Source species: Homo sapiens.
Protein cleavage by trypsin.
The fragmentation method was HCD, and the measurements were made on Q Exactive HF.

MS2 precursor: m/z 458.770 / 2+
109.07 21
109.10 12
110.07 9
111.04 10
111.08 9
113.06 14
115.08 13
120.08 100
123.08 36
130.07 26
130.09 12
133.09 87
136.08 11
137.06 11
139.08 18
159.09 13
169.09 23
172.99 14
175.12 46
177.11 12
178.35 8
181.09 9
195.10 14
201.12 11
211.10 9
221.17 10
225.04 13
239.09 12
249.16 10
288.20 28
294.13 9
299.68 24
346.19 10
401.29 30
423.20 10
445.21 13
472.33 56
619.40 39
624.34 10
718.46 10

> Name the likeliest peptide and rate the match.
(pyro)-QSVFAILR
Confidence: 99%
Runners-up: none

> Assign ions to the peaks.
Imm-F (120.08); y4 (472.33); y1 (175.12); y5 (619.40); y3 (401.29); y2 (288.20); b4 (445.21); y6 (718.46)

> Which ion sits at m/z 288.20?
Assignment for m/z 288.20: y2, i.e. the last 2 residues (LR), charge 1+.

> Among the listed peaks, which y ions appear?
y1, y2, y3, y4, y5 and y6.